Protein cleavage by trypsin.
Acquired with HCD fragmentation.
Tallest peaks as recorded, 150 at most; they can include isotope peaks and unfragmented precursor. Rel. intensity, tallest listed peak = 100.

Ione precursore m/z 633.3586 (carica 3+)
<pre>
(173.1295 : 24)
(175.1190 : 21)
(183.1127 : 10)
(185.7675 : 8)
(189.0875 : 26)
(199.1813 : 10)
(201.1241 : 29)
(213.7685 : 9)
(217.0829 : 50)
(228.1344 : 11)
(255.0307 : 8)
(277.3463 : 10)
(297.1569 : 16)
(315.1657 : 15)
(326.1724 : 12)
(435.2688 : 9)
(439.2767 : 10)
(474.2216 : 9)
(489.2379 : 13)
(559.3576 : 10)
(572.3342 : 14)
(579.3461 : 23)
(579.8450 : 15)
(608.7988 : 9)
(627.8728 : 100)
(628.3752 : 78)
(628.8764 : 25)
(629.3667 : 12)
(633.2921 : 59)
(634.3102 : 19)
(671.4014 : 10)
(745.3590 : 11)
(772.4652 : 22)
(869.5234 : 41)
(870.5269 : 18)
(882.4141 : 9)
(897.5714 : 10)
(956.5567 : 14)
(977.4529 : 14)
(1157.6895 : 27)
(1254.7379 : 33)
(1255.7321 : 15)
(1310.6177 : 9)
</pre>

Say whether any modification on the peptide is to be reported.
Negative.

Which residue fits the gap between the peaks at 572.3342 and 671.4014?
A difference of 99.0672 is observed; it matches valine (V), residue mass 99.0684.

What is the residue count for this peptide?
Residue count: 16.

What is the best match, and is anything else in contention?
SEINSLPPYLIVHFLR, confident

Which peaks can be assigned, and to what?
627.8728	y10++
628.3752	y10++ isotope
217.0829	b2
1254.7379	y10
201.1241	int SL
1157.6895	y9
189.0875	a2
628.8764	y10++ 2nd isotope
173.1295	int SL-CO
579.3461	y9++
175.1190	y1
297.1569	int INS-H2O
1255.7321	y10 isotope
579.8450	y9++ isotope
315.1657	int INS
572.3342	y4
228.1344	int IN
183.1127	int SL-H2O
897.5714	y7
671.4014	y5
435.2688	y3

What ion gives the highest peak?
The peak at m/z 627.8728 is the ion y10++, which here means the last 10 residues (PPYLIVHFLR), charge 2+.

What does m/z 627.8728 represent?
The ion y10++ accounts for m/z 627.8728: the last 10 residues (PPYLIVHFLR), charge 2+.

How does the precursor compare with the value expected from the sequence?
The theoretical value, m/z 633.3560, yields a relative error of +4.1 ppm.